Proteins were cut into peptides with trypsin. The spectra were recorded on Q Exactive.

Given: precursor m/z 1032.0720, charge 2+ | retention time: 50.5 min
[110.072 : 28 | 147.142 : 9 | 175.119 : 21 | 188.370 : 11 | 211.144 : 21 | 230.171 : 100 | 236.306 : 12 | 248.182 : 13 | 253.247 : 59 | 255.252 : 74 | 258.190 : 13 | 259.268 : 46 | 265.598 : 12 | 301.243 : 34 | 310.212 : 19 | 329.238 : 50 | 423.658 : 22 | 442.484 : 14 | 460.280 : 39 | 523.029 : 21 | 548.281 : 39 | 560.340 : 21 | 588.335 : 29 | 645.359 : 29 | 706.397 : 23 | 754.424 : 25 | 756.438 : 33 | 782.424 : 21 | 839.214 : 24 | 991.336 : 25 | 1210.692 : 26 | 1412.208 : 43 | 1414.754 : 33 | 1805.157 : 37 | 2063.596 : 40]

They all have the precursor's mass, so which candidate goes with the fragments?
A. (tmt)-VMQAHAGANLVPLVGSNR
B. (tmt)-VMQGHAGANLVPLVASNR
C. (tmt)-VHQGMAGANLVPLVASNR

Candidate B. Tally of matched b and y ions: 5 for A, 9 for B and 6 for C.

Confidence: almost certain
Ions assigned:
- y1, 175.119
- y7, 756.438
- y12, 1210.692
- b1, 329.238
- b2, 460.280
- b3, 588.335
- b4, 645.359
- b5, 782.424
- b9^2+, 548.281
- a1, 301.243
- a3, 560.340
- a5, 754.424
- internal LVP, 310.212
- immonium H, 110.072
- whole tag, 230.171